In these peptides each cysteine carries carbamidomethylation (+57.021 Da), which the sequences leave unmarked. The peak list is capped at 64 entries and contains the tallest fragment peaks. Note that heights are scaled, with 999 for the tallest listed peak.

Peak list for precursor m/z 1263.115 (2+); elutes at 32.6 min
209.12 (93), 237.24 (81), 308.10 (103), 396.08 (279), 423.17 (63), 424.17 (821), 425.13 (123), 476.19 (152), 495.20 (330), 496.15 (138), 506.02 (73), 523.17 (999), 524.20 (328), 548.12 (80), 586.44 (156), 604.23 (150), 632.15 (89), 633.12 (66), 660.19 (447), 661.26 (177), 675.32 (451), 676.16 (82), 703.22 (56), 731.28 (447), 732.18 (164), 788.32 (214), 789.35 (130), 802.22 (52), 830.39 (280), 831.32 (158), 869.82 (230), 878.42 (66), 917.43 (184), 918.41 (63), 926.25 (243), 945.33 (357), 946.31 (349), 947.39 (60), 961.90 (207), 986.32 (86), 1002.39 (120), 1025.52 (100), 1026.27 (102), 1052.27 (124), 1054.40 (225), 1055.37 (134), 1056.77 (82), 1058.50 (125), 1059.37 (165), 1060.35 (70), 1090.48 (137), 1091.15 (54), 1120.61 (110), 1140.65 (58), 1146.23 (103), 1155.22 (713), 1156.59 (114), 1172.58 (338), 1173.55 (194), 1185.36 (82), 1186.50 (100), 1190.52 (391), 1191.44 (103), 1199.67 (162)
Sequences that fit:
- TNAHVHAVDINPAMHEIAQEEAK (0.99)
Modified residues: none
Chemical formula: C107H169N33O36S
Matched intensity: 65%
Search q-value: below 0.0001
Protein: Uncharacterized protein YxbB (yxbB, P46326)
Position in protein: 58-80
Species: Bacillus subtilis
Observed mass: 2524.215 Da
Stretches of unproven order: T1-H4, P12-A13, E20-A22
Fragment matches:
396.08 → a4+
424.17 → b4+
425.13 → b4+ 13C
476.19 → y4+
495.20 → a5+
506.02 → b5-NH3+
523.17 → b5+
524.20 → b5+ 13C
604.23 → y5+
660.19 → b6+
661.26 → b6+ 13C
675.32 → y6+
676.16 → y6+ 13C
703.22 → a7+
731.28 → b7+
732.18 → b7+ 13C
788.32 → y7+
789.35 → y7+ 13C
802.22 → a8+
830.39 → b8+
831.32 → b8+ 13C
917.43 → y8+
918.41 → y8+ 13C
945.33 → b9+
1025.52 → b19++
1054.40 → y9+
1055.37 → y9+ 13C
1058.50 → b10+
1172.58 → b11+
1173.55 → b11+ 13C
1185.36 → y10+
1190.52 → b22++

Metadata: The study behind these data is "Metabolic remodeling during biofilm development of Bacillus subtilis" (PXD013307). The sample is from Bacillus subtilis subsp. subtilis NCIB 3610 = ATCC 6051 = DSM 10. Sample details: strain: NCIB 3610; material: pellicle biofilm cells; time: 32 h. enzyme=trypsin. MS/MS fragmentation: HCD. Fragment tolerance: 0.5 m/z.